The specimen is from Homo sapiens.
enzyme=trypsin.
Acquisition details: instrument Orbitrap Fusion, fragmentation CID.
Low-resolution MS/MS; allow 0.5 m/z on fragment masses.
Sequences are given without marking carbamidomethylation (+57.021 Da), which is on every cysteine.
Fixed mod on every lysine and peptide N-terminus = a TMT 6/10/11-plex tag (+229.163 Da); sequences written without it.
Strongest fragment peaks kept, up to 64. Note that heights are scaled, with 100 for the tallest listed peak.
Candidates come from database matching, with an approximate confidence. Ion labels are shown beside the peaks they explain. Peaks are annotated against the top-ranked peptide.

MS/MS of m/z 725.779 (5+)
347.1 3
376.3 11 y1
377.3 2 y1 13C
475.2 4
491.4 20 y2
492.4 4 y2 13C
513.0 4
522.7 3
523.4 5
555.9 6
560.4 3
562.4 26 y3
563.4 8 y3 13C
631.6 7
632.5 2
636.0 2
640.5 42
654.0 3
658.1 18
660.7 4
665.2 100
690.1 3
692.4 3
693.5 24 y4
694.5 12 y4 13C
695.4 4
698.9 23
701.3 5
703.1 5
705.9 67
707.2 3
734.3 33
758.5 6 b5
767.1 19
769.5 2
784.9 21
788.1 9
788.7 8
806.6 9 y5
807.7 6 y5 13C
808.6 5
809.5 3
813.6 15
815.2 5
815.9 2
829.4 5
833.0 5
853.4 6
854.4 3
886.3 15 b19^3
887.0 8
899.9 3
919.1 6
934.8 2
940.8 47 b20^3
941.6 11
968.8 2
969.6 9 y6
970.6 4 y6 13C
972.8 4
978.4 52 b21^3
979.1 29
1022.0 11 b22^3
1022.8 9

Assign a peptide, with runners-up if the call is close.
EDGNILGHKLEYNYNSHNVYIMADK (prob. 0.99)